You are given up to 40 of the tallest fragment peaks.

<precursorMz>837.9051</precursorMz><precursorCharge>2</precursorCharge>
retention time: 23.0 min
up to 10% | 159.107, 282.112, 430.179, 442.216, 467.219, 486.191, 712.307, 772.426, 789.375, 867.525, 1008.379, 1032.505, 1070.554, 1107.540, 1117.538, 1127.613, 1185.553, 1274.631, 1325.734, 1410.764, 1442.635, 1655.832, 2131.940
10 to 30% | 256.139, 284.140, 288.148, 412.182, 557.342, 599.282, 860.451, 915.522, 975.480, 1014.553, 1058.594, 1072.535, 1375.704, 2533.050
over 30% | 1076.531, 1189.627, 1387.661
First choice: DSPWITDSTDRIPAT
Match confidence: high
Elemental formula: C72H111N19O27; Mass error: +3.6 ppm; Explained intensity: 57%; Cleavages seen: 7 of 14; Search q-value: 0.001; Source protein: CD44 antigen (CD44, P16070); Organism: Homo sapiens; Order taken from the database: D1-P3, S8-D10, R11-I12, P13-T15
Identified fragments:
282.112 → b3-H2O
284.140 → internal-PW
288.148 → y3
486.191 → b4
557.342 → y5
599.282 → b5
860.451 → y8
975.480 → y9
1076.531 → y10
1189.627 → y11
1375.704 → y12
1387.661 → b12

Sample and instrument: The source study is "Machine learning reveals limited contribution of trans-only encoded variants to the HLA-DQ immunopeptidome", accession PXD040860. Organism: Homo sapiens. HLA-DQ affinity purification with SPVL3 antibody from cell pellets, acid elution, offline C18 RP-HPLC fractionation at pH 2 (2-min fractions), with iRT peptides added; nanoLC C18 gradient, TripleTOF 5600, positive mode IDA with CID. These are peptides measured without any protease digest. Note that the instrument was TripleTOF 5600.